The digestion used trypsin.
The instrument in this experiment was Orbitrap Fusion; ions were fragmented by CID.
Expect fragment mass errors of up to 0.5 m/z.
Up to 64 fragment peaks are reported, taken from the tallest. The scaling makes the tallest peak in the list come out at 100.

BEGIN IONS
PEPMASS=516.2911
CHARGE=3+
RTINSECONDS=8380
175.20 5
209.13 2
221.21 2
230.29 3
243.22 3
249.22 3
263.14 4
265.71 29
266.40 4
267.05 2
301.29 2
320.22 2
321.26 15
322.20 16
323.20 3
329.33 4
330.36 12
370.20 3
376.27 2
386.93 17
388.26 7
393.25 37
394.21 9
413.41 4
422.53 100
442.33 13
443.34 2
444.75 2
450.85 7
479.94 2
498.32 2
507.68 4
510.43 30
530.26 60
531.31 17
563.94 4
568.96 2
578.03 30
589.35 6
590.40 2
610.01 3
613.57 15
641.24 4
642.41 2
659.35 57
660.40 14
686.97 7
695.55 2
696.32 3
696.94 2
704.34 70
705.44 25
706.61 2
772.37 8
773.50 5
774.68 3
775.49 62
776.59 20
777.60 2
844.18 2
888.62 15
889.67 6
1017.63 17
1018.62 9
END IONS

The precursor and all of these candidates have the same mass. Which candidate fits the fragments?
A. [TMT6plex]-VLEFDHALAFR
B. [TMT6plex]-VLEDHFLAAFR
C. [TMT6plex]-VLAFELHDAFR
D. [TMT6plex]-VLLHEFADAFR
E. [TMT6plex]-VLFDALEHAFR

Candidate E. b and y ions matched: 9 for A, 9 for B, 11 for C, 9 for D and 22 for E.

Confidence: 99%
Ion assignments: y1 at 175.20, y4++ at 265.71, a1 at 301.29, y5-H2O++ at 321.26, y2 at 322.20, b1 at 329.33, y5++ at 330.36, y6++ at 386.93, b5++ at 388.26, y3 at 393.25, y3 iso1 at 394.21, y7++ at 422.53, b2 at 442.33, b2 iso1 at 443.34, b6++ at 444.75, y8++ at 479.94, parent-H2O+++ at 510.43, y4 at 530.26, y4 iso1 at 531.31, b8++ at 578.03, b3 at 589.35, b3 iso1 at 590.40, y10++ at 610.01, b9++ at 613.57, y5 at 659.35, y5 iso1 at 660.40, b10++ at 686.97, b4 at 704.34, b4 iso1 at 705.44, y6 at 772.37, b5 at 775.49, b5 iso1 at 776.59, b6 at 888.62, b6 iso1 at 889.67, b7 at 1017.63, b7 iso1 at 1018.62